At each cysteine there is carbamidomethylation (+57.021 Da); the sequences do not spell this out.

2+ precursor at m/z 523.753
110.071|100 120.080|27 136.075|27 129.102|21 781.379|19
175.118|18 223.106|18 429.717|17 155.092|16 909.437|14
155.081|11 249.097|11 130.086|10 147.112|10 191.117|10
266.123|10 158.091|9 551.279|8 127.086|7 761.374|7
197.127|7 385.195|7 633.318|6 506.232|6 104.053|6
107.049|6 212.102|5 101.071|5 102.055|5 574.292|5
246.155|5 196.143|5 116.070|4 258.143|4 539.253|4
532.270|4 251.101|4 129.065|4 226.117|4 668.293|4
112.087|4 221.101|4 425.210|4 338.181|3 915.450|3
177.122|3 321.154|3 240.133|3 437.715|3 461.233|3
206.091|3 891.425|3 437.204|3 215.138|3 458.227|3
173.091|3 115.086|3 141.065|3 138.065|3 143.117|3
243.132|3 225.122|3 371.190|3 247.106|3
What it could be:
#1 HQLENSYR [confident]
Calculated monoisotopic mass: 1045.4941 Da | Bonds covered: 7 of 7 | Organism: Brugia malayi | Measured neutral mass: 1045.491 Da
Peak labels: 101.071 is Q immonium | 102.055 is E immonium | 110.071 is H immonium | 112.087 is R-NH3 immonium | 136.075 is Y immonium | 158.091 is y1-NH3 | 175.118 is y1 | 215.138 is LE-CO internal | 223.106 is SY-CO internal | 225.122 is LE-H2O internal | 243.132 is LE internal | 249.097 is b2-NH3 | 251.101 is SY internal | 266.123 is b2 | 321.154 is y2-NH3 | 338.181 is y2 | 371.190 is QLE internal | 425.210 is y3 | 539.253 is y4 | 668.293 is y5 | 781.379 is y6 | 891.425 is y7-H2O | 909.437 is y7

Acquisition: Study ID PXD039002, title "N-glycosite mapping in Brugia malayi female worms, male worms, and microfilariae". Species: Brugia malayi. Enzyme: trypsin. Fragment spectra were generated by HCD and measured on Q Exactive.